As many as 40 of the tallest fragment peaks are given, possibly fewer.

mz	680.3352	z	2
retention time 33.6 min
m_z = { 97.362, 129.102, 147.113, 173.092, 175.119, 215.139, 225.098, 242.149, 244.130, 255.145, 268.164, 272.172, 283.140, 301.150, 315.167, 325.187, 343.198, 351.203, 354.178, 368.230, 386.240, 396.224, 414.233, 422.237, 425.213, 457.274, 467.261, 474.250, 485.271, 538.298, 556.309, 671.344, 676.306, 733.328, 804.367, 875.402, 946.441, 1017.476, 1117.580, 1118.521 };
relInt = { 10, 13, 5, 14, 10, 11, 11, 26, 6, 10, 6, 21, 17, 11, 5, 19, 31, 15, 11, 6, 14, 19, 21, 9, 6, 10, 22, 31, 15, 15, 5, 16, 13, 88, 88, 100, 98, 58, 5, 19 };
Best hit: AGLTAAAAGSDMAPR (0.99)
Elemental formula: C55H94N18O20S
Precursor error: -4.0 ppm
Intensity explained: 84%
Cleavages seen: 11 of 14
Precursor neutral mass: 1358.656 Da
Cleavage: one end was not made by the enzyme
Order taken from the database: A1-L3, S10-D11
Assignments:
173.092: internal-TA
175.119: y1+
215.139: internal-LT
242.149: b3+
244.130: internal-TAA
255.145: y2-NH3+
272.172: y2+
315.167: internal-TAAA
325.187: b4-H2O+
343.198: b4+
386.240: a5+
396.224: b5-H2O+
414.233: b5+
457.274: a6+
467.261: b6-H2O+
474.250: y4+
485.271: b6+
538.298: b7-H2O+
556.309: b7+
676.306: y6+
733.328: y7+
804.367: y8+
875.402: y9+
946.441: y10+
1017.476: b12+
1118.521: y12+

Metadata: Species: Paracoccus denitrificans SD1. Proteins were cut into peptides with trypsin. Acquired on Orbitrap Exploris 480 with HCD.